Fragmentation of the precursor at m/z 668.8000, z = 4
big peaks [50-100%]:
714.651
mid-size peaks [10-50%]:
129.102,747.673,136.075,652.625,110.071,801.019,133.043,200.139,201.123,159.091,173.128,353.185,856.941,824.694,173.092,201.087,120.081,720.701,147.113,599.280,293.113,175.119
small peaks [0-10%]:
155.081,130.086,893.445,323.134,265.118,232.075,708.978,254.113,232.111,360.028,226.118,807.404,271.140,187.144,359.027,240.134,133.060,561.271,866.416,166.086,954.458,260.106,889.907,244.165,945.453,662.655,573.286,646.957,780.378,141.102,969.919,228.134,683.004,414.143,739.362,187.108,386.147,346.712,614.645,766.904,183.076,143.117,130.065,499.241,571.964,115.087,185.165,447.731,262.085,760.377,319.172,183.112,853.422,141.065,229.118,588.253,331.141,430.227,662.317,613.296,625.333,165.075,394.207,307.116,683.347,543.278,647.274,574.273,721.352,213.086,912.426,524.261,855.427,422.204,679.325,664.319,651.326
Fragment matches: y18^3 at 714.651; y19^3 at 747.673; immonium Y at 136.075; y17^3 at 652.625; y20^3 at 801.019; immonium C(cam) at 133.043; immonium W at 159.091; y6^2 at 353.185; y21^3 at 824.694; a2 at 173.092; b2 at 201.087; y16^3 at 599.280; internal-EY at 293.113; y1 at 175.119; internal-EY-CO at 265.118; internal-AC[+57.0215] at 232.075; b3-H2O at 254.113; internal-C[+57.0215]V-CO at 232.111; y15^3 at 561.271; internal-C[+57.0215]V at 260.106; y16-NH3^2 at 889.907; y17-NH3^2 at 969.919; internal-GAV at 228.134; b4-H2O at 414.143; y13-H2O^2 at 739.362; b2-H2O at 183.076; y13^3 at 499.241; y3 at 319.172; internal-AC[+57.0215]V at 331.141; y10^2 at 524.261
Peptide call: EAAC[+57.0215]VWC[+57.0215]NGEEYRGAVDRTESGR
Certainty: fairly confident
Modified residues: carbamidomethylation on C4 and carbamidomethylation on C7
Molecular formula: C108H166N36O40S2
Theoretical neutral mass: 2671.1503 Da
Mass error: +7.7 ppm
Intensity explained: 50%
Bonds covered: 12 of 22
Taxon: Homo sapiens
Measured neutral mass: 2671.171 Da
Residues the ladder does not order: E1-A2, G9-E10, E11-R13, G14-D17, R18-E20, S21-G22

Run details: Sample: Homo sapiens. Experimental condition: material: urine; clinical group: healthy; extract: protein fraction (ultrafiltration retentate, digested); fraction: fraction 7-9; method: LC-MS/MS, Q Exactive. Ion dissociation was performed by HCD.